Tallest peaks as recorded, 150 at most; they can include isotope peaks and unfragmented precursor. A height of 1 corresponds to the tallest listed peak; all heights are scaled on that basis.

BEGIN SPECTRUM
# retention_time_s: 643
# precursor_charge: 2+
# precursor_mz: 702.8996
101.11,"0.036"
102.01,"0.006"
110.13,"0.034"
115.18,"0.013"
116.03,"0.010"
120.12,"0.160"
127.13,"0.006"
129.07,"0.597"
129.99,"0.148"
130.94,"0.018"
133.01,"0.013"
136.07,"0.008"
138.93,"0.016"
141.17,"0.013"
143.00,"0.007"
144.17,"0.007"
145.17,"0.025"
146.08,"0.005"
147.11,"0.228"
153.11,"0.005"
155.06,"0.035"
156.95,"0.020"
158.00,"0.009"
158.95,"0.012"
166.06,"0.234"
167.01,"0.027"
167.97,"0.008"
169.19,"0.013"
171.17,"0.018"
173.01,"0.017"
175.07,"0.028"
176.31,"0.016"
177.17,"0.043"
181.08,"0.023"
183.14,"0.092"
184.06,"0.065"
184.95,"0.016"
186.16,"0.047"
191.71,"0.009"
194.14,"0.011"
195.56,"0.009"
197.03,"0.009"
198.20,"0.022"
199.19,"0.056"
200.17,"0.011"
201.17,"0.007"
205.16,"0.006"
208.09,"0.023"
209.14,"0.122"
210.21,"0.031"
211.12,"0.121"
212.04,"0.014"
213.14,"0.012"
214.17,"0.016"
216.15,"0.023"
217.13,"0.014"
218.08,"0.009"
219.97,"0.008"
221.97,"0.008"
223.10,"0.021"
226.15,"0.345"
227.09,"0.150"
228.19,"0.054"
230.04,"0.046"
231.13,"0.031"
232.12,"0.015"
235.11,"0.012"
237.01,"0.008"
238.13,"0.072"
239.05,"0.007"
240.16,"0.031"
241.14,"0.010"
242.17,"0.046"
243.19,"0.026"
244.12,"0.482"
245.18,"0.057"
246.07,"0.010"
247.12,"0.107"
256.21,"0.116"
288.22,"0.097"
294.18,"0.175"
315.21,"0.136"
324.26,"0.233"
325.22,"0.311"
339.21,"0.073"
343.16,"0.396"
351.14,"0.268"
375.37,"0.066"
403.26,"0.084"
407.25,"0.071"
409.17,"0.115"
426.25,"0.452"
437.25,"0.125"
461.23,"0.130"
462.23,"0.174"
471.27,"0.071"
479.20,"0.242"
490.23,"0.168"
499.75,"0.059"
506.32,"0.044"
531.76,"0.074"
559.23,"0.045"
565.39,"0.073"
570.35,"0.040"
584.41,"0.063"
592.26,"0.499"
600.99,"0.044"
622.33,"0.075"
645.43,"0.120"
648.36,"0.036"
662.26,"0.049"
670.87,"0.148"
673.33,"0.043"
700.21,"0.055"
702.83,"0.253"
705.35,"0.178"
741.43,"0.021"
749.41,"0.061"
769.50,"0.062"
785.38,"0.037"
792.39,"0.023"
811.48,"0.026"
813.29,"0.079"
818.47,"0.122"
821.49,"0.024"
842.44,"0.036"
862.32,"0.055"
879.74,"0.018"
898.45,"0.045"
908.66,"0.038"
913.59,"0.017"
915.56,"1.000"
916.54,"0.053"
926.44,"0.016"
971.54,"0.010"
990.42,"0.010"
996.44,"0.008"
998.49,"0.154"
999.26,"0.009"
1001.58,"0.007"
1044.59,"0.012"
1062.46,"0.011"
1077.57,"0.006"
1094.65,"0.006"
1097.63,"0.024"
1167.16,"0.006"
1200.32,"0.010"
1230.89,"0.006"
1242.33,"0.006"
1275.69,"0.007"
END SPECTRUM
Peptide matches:
* DKVM[+15.9949]PLIIQGFK - very strong, 99%
Formula: C65H109N15O17S | Cleavages seen: 11 of 11 | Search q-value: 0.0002 | Neutral mass: 1403.785 Da
Fragment matches: y8 (915.56), y1-H2O (129.07), y5 (592.26), b2 (244.12), b3 (343.16), b2-H2O (226.15), b3-H2O (325.22), y3 (351.14), y4 (479.20), y1 (147.11), y6 (705.35), y2 (294.18), a4 or y4-NH3 (462.23), b4 (490.23), Imm-F (120.12), a3 (315.21), y4-H2O (461.23), y7 (818.47), y11 2+ (645.43), b7 (813.29), y9 2+ (531.76), b6 (700.21), y8 isotope (916.54), a5 (559.23), b5-NH3 (570.35), a2 (216.15)

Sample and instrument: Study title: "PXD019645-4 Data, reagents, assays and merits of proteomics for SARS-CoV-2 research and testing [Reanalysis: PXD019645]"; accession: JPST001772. Protein cleavage by trypsin. The experiment used Orbitrap Fusion Lumos as its mass spectrometer. Fragment tolerance: 0.5 m/z.